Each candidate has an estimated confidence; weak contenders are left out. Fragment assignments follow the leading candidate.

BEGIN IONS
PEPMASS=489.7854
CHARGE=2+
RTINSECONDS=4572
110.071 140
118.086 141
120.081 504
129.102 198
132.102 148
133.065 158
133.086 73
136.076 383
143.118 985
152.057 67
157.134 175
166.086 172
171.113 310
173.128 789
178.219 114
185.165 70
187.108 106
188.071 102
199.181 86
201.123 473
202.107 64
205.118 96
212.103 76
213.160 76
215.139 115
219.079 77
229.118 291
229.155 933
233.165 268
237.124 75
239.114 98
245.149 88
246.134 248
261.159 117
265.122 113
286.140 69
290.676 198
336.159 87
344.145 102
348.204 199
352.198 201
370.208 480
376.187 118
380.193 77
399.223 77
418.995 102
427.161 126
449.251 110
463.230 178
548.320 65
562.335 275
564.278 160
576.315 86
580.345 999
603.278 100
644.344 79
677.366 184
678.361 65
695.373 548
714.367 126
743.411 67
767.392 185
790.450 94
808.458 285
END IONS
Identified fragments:
- 110.071: H immonium
- 132.102: y1
- 143.118: a2
- 171.113: b2
- 215.139: y2-H2O
- 290.676: y5(2+)
- 348.204: int PLH
- 352.198: y3-H2O
- 370.208: y3
- 399.223: b4
- 449.251: int PLHT
- 463.230: int DPLH
- 562.335: y5-H2O
- 580.345: y5
- 677.366: y6-H2O
- 695.373: y6
- 790.450: y7-H2O
- 808.458: y7
Matches:
1) GLIDPLHTL, probability 0.99
Formula: C45H75N11O13; Mass error: +1.7 ppm; Backbone bonds with an ion: 5 of 8

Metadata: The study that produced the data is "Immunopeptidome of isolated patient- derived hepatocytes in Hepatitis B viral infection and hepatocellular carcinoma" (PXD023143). Material from Homo sapiens was analysed. Recorded for this sample: extract: HLA-I bound peptides (immunoprecipitation). The peptides were analyzed without enzymatic digestion. Which instrument and fragmentation? Orbitrap Fusion Lumos and HCD.